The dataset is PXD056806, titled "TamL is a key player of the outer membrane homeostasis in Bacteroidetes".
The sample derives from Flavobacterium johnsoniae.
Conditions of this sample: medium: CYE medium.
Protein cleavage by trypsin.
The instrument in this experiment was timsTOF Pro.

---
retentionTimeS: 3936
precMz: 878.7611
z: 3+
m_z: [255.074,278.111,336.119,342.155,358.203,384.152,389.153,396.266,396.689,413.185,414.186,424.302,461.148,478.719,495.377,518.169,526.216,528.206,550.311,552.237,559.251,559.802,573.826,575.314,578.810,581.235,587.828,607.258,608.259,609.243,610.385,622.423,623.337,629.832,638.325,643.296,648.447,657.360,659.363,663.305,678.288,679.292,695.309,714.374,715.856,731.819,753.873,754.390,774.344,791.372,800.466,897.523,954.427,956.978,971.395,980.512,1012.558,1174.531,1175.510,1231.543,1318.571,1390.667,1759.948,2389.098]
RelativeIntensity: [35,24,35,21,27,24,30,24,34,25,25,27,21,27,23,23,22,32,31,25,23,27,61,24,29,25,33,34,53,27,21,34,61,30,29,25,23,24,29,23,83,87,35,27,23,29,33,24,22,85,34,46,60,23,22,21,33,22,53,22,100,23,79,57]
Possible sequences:
- VKPVVVSMGNYAASGGYYIAC(cam)NADK, probability 99%
Mods: carbamidomethylation on C21
Chemical formula: C116H180N30O36S2
Monoisotopic mass: 2633.2618 Da
Precursor error: -0.1 ppm
Bond coverage: 12 of 24
Organism: Flavobacterium johnsoniae
Observed mass: 2633.261 Da
Stretches of unproven order: V1-V6, S7-G9, N10-Y11, C21-K25
Fragment annotation: int. C(cam)NAD (461.148), y9++ (559.251), b11-H2O++ (578.810), b11++ (587.828), y5 (607.258), b6 (622.423), b12++ (623.337), y6 (678.288), y13++ (695.309), y7-NH3 (774.344), y7 (791.372), b9 (897.523), y8 (954.427), y10 (1174.531), y11 (1231.543), y12 (1318.571), y23-H2O (2389.098)